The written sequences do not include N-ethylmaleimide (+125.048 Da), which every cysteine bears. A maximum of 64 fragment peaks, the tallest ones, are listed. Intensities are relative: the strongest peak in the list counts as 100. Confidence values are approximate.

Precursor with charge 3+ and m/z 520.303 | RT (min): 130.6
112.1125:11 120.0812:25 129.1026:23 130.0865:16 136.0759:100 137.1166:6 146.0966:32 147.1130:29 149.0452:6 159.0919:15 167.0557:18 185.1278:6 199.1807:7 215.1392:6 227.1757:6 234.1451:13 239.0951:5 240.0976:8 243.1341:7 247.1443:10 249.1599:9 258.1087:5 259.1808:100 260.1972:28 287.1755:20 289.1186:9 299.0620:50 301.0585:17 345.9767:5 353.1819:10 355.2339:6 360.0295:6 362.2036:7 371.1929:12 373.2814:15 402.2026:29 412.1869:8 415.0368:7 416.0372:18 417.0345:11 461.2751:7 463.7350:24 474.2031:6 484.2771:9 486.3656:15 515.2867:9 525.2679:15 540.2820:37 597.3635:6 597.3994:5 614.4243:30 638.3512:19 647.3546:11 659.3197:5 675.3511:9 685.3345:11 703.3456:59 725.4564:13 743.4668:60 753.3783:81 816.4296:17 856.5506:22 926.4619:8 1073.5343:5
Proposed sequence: KTFYYLEQLILK (99%)
PTMs: none | Chemical formula: C77H119N15O19 | Calculated mass: 1557.8807 Da | Explained intensity: 51% | Bond coverage: 8 of 11 | Protein: 60S ribosomal export protein NMD3 (Nmd3, Q9UB80) | Protein positions: 176-187 | Species: Drosophila melanogaster | Residues whose order the peaks leave open: K1-Y4
Matched peaks:
147.1130: y_1
260.1972: y_2
373.2814: y_3
486.3656: y_4
614.4243: y_5
743.4668: y_6
856.5506: y_7
540.2820: b_4
703.3456: b_5
816.4296: b_6
1073.5343: b_8
129.1026: y_1-H2O
130.0865: y_1-NH3
597.3994: y_5-NH3
725.4564: y_6-H2O
685.3345: b_5-H2O
675.3511: a_5
199.1807: int(LI-CO)
215.1392: int(LE-CO)
227.1757: int(LI)
240.0976: int(EQ-H2O)
243.1341: int(LE)
258.1087: int(EQ)
353.1819: int(LEQ-H2O)
355.2339: int(QLI)
371.1929: int(LEQ)
412.1869: int(TFY)
474.2031: int(FYY)
484.2771: int(LEQL)
120.0812: immonium F
136.0759: immonium Y

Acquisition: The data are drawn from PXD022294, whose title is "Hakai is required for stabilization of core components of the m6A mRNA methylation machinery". The origin of the sample is Drosophila melanogaster. Experimental condition: strain: S2R+; material: cells; silac mix: Hakai knockdown (heavy) vs lacZ control knockdown (light), forward. The proteins had been digested by trypsin. MS instrument: Q Exactive Plus | fragmentation: HCD.